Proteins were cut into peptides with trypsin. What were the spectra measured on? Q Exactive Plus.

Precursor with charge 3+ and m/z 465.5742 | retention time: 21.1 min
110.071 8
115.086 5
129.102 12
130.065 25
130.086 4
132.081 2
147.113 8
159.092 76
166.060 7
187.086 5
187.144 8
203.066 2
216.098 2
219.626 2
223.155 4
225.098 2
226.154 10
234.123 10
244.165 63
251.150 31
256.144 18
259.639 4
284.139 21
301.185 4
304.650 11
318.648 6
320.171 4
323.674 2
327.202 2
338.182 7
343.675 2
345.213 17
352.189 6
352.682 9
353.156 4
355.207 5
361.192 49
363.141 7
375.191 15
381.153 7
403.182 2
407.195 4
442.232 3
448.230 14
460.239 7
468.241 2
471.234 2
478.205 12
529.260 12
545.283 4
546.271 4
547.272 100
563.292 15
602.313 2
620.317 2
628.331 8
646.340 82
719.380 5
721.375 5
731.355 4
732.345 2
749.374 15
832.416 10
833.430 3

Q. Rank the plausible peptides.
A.
1. LHSQPWVSDTPK, probability 99%

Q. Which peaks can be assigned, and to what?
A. {"110.071": "immonium H", "129.102": "y1-H2O", "130.086": "y1-NH3", "147.113": "y1", "159.092": "immonium W", "203.066": "SD internal", "216.098": "SQ internal", "223.155": "a2", "225.098": "HS internal", "226.154": "y2-H2O", "244.165": "y2", "251.150": "b2", "256.144": "PW-CO internal", "284.139": "PW internal", "320.171": "b3-H2O", "323.674": "y6 2+", "327.202": "y3-H2O", "338.182": "b3", "345.213": "y3", "353.156": "HSQ internal", "375.191": "b6 2+", "403.182": "VSDT internal", "442.232": "y4-H2O", "448.230": "b4-H2O", "460.239": "y4", "468.241": "b8 2+", "545.283": "b5-H2O", "546.271": "b5-NH3", "547.272": "y5", "563.292": "b5", "628.331": "y6-H2O", "646.340": "y6", "721.375": "a6", "731.355": "b6-H2O", "732.345": "b6-NH3", "749.374": "b6", "832.416": "y7"}

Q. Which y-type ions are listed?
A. y1, y2, y3, y4, y5, y6 and y7.

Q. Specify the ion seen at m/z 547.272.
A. What appears at m/z 547.272 is y5, namely the last 5 residues (SDTPK), charge 1+.

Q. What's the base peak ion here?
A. Ion y5 is the peak at m/z 547.272: the last 5 residues (SDTPK), charge 1+.